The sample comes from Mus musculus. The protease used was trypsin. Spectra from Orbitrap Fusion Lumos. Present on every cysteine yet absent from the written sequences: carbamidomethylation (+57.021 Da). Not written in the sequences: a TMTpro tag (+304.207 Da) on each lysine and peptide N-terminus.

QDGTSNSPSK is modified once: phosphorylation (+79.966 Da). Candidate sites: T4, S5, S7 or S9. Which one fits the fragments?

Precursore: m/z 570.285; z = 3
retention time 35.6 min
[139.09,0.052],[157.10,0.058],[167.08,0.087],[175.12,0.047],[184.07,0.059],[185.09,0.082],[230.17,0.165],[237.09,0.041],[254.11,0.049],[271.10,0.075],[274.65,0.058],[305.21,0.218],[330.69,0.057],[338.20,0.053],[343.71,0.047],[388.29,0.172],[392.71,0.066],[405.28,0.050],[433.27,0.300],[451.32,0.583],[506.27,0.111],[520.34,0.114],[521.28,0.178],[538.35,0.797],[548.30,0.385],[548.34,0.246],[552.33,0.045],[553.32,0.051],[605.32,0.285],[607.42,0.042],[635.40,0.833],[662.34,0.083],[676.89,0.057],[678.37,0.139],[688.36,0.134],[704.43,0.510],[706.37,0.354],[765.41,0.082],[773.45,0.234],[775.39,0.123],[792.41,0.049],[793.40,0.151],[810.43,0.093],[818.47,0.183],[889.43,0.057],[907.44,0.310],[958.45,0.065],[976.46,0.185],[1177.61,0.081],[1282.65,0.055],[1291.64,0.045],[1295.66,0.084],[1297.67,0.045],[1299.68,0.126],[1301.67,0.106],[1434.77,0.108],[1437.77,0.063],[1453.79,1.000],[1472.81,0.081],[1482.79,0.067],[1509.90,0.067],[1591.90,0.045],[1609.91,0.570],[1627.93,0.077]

Agreement with b5 at 793.40 and b6 at 907.44 is found for S7 but not for S5. The site that agrees with y2 at 538.35 and y3 at 635.40 is S7 and not S9. Modification at S7 explains b4 at 706.37, b5 at 793.40 and b6 at 907.44; modification at T4 does not. The position is S7, as in QDGTSNS(ph)PSK.

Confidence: high, 99%
Ion assignments: 157.10: internal-PS-CO, 167.08: internal-PS-H2O, 185.09: internal-PS, 305.21: tag ion, 405.28: a1, 433.27: b1, 451.32: y1, 520.34: y2-H2O, 538.35: y2, 548.30: b2, 605.32: b3, 635.40: y3, 678.37: a4, 688.36: b4-H2O, 704.43: y4-H3PO4, 706.37: b4, 765.41: a5, 775.39: b5-H2O, 793.40: b5, 818.47: y5-H3PO4, 889.43: b6-H2O, 907.44: b6, 976.46: b7-H3PO4